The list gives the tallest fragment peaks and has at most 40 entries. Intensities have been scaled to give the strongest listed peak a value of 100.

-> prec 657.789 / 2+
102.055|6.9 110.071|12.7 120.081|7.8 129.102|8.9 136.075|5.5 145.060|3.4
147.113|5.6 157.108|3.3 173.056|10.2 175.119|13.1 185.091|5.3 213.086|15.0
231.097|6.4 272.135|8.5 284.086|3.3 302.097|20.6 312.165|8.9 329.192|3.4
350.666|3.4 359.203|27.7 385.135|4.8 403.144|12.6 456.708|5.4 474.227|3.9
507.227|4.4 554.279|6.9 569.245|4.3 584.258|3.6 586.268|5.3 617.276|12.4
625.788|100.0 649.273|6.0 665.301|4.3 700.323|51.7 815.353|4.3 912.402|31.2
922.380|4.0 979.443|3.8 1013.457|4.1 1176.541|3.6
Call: RDYFM[Oxidation]PC[Carbamidomethyl]PGR - medium, 65%
Identified fragments:
102.055|6.9[?] 110.071|12.7[?] 120.081|7.8[immonium F] 129.102|8.9[?] 136.075|5.5[immonium Y] 145.060|3.4[?]
147.113|5.6[?] 157.108|3.3[y1-H2O] 173.056|10.2[?] 175.119|13.1[y1] 185.091|5.3[?] 213.086|15.0[?]
231.097|6.4[?] 272.135|8.5[b2] 284.086|3.3[?] 302.097|20.6[?] 312.165|8.9[y3-NH3] 329.192|3.4[y3]
350.666|3.4[?] 359.203|27.7[?] 385.135|4.8[?] 403.144|12.6[?] 456.708|5.4[?] 474.227|3.9[?]
507.227|4.4[?] 554.279|6.9[?] 569.245|4.3[y5-NH3] 584.258|3.6[?] 586.268|5.3[y5] 617.276|12.4[?]
625.788|100.0[p-CH4SO(2+)] 649.273|6.0[p-NH3(2+)] 665.301|4.3[b5-CH4SO] 700.323|51.7[?] 815.353|4.3[?] 912.402|31.2[?]
922.380|4.0[?] 979.443|3.8[y8-CH4SO] 1013.457|4.1[?] 1176.541|3.6[?]

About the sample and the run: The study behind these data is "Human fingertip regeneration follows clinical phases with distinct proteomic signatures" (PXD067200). This one is from Homo sapiens. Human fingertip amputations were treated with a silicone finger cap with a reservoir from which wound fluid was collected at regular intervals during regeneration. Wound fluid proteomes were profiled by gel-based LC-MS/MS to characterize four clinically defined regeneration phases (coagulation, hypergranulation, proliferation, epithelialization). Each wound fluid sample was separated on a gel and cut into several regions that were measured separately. Recorded for this sample: material: wound fluid; clinical group: fingertip amputation wound; treatment: silicone finger cap. Digested with trypsin. Spectra from Q Exactive HF.